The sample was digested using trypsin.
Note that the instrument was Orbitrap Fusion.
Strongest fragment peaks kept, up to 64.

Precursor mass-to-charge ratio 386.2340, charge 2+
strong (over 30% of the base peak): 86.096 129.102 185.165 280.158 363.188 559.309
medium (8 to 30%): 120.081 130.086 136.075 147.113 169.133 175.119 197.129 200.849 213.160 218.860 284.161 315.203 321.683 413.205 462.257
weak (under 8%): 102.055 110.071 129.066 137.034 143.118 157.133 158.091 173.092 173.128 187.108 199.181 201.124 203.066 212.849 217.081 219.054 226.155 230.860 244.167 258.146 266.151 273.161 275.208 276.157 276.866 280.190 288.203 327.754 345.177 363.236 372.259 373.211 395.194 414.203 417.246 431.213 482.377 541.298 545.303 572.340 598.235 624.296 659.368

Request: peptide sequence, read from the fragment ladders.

Neutral mass 770.453 Da (precursor m/z 386.2340, 2+).

Starting from water plus a proton (19.018), the y series reads from the C-terminus:
y1 147.113: +128.095 = K
y2 276.157: +129.044 = E
y3 363.188: +87.031 = S
y4 462.257: +99.069 = V
y5 559.309: +97.052 = P
From the final y ion to the whole peptide (MH+): 212.15 = maybe L/I + V; order not shown

Sequence with mass gaps: [212.15]PVSEK.

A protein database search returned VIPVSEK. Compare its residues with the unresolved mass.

212.15 Da is VI, whose residues add up to 212.152.
The whole peptide comes to 770.454 Da, against 770.453 measured.

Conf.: 0.98
Annotation:
86.096  L/I immonium
102.055  E immonium
129.102  y1-H2O
130.086  y1-NH3
147.113  y1
169.133  int(PV-CO)
185.165  a2
187.108  int(VS)
197.129  int(PV)
213.160  b2
217.081  int(SE)
258.146  y2-H2O
266.151  int(PVS-H2O)
276.157  y2
280.158  y5(2+)
284.161  int(PVS)
345.177  y3-H2O
363.188  y3
413.205  int(PVSE)
462.257  y4
541.298  y5-H2O
559.309  y5